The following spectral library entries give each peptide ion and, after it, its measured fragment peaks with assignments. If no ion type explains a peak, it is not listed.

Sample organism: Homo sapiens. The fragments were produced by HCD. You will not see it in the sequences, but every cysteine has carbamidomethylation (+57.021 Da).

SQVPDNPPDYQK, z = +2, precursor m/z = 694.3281
101.0715 ... 2% immonium Q; 129.1025 ... 3% y(1)-18; 130.0865 ... 2% y(1)-17; 136.0755 ... 2% immonium Y; 147.1125 ... 4% y(1)
185.0912 ... 1% int. PD-28; 188.1033 ... 2% a(2); 199.0710 ... 6% b(2)-17; 213.0869 ... 4% int. PD; 216.0978 ... 100% b(2)
258.1440 ... 1% y(2)-17; 275.1711 ... 1% y(2); 310.1404 ... 1% int. PPD; 315.1659 ... 16% b(3); 327.1305 ... 6% int. PDN
438.2333 ... 2% y(3); 537.2480 ... 14% y(9)^2+; 586.7814 ... 3% y(10)^2+; 636.2610 ... 6% int. PDNPPD; 650.3113 ... 5% y(5)
729.3531 ... 2% y(6)-18; 747.3663 ... 31% y(6); 861.4114 ... 13% y(7); 976.4360 ... 5% y(8); 1055.4733 ... 1% y(9)-18
1073.4900 ... 46% y(9); 1172.5505 ... 5% y(10)
Chance of being right: 99%